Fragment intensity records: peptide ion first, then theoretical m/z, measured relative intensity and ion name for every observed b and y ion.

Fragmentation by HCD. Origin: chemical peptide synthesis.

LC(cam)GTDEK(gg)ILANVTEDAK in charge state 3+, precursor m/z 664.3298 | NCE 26
	147.113 14 (y1+)
	218.150 14 (y2+)
	274.122 39 (b2+)
	331.143 14 (b3+)
	459.703 14 (b7++)
	516.245 10 (b8++)
	563.267 45 (y5+)
	572.787 12 (b9++)
	608.306 9 (b10++)
	662.336 23 (y6+)
	776.378 56 (y7+)
	847.416 100 (y8+)
	859.434 86 (y15++)
	918.399 22 (b7+)
	939.449 41 (y16++)
	960.500 73 (y9+)
	1031.483 33 (b8+)
	1073.584 22 (y10+)
	1144.567 13 (b9+)

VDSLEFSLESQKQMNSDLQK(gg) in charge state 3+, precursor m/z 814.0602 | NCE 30
	215.103 57 (b2+)
	261.156 100 (y1+)
	302.135 43 (b3+)
	389.214 33 (y2+)
	415.219 5 (b4+)
	502.298 19 (y3+)
	544.261 9 (b5+)
	603.301 2 (y9++)
	617.325 8 (y4+)
	667.330 2 (y10++)
	691.330 4 (b6+)
	704.357 13 (y5+)
	710.846 7 (y11++)
	746.370 2 (b13++)
	775.367 9 (y12++)
	818.400 20 (y6+)
	831.909 6 (y13++)
	875.425 17 (y14++)
	948.960 24 (y15++)
	949.441 37 (y7+)
	969.941 2 (b17++)
	1013.481 22 (y16++)
	1070.023 4 (y17++)
	1077.499 8 (y8+)
	1113.539 11 (y18++)
	1171.052 7 (y19++)
	1205.594 7 (y9+)
	1333.653 2 (y10+)
	1420.685 8 (y11+)
	1549.728 3 (y12+)

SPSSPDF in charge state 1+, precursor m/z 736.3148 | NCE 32
	185.092 41 (b2+)
	272.124 12 (b3+)
	281.113 19 (y2+)
	359.156 17 (b4+)
	378.166 100 (y3+)
	465.198 13 (y4+)
	571.236 11 (b6+)
	649.283 12 (y6+)

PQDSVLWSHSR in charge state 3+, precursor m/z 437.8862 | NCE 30
	175.119 17 (y1+)
	200.109 12 (y3++)
	226.119 21 (b2+)
	243.625 13 (y4++)
	262.151 17 (y2+)
	336.664 12 (y5++)
	341.146 34 (b3+)
	393.206 10 (y6++)
	399.210 30 (y3+)
	428.178 19 (b4+)
	486.242 100 (y4+)
	527.246 20 (b5+)
	543.770 3 (y9++)
	640.330 11 (b6+)
	672.321 84 (y5+)
	785.405 27 (y6+)
	971.506 7 (y8+)

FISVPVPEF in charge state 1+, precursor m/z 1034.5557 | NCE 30
	261.160 14 (b2+)
	295.129 3 (y2+)
	348.192 12 (b3+)
	392.182 100 (y3+)
	447.260 3 (b4+)
	544.313 2 (b5+)
	588.303 10 (y5+)

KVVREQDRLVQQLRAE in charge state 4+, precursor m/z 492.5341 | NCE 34
	148.060 5 (y1+)
	219.098 2 (y2+)
	375.199 2 (y3+)
	488.283 56 (y4+)
	547.632 2 (y13+++)
	556.830 4 (y9++)
	580.655 41 (y14+++)
	612.365 2 (b10++)
	613.678 100 (y15+++)
	614.344 56 (y10++)
	616.341 4 (y5+)
	676.394 2 (b11++)
	742.894 1 (y12++)
	744.400 2 (y6+)

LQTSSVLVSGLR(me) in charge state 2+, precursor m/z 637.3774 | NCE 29
	189.135 2 (y1+)
	242.150 39 (b2+)
	343.198 8 (b3+)
	359.240 5 (y3+)
	430.230 1 (b4+)
	446.272 17 (y4+)
	545.341 18 (y5+)
	580.835 2 (y11++)
	616.330 2 (b6+)
	658.425 35 (y6+)
	757.493 17 (y7+)
	844.525 20 (y8+)
	931.557 30 (y9+)
	1032.605 100 (y10+)

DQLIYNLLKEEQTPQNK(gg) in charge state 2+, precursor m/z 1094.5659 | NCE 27
	244.093 22 (b2+)
	261.156 11 (y1+)
	357.177 34 (b3+)
	375.199 18 (y2+)
	470.261 15 (b4+)
	600.310 100 (y4+)
	633.324 4 (b5+)
	701.358 19 (y5+)
	747.367 5 (b6+)
	859.939 5 (y13++)
	860.451 18 (b7+)
	958.459 7 (y7+)
	973.535 11 (b8+)
	1087.501 7 (y8+)
	1215.596 18 (y9+)
	1230.673 11 (b10+)
	1328.680 14 (y10+)
	1359.715 8 (b11+)
	1441.765 5 (y11+)
	1487.774 10 (b12+)
	1555.807 7 (y12+)
	1588.822 23 (b13+)
	1718.871 10 (y13+)